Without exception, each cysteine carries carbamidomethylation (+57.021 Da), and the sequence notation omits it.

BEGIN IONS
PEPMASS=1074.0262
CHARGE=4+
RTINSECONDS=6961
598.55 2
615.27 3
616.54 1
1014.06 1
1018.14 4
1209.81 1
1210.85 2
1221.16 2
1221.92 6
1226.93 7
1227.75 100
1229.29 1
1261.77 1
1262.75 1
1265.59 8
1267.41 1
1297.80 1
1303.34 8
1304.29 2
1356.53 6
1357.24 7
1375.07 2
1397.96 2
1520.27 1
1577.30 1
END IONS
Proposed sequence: NLCNIPCSALLSSDITASVNCAKKIVSDGNGMNAWVAWR, 60%; anything else, 40%
Measured neutral mass: 4292.076 Da
Peak assignments:
mz,ion
615.27,b5
1226.93,y34^3+
1357.24,b25-H2O^2+

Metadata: Sample species: Gallus gallus. Experimental condition: strain: Lohmann Tradition laying hens; material: egg vitelline membrane; time: 28 days storage; treatment: storage at 4 °C. The digestion used trypsin. The mass spectrometer was LTQ Orbitrap Velos. The fragment scans are low resolution (about ±0.5 m/z).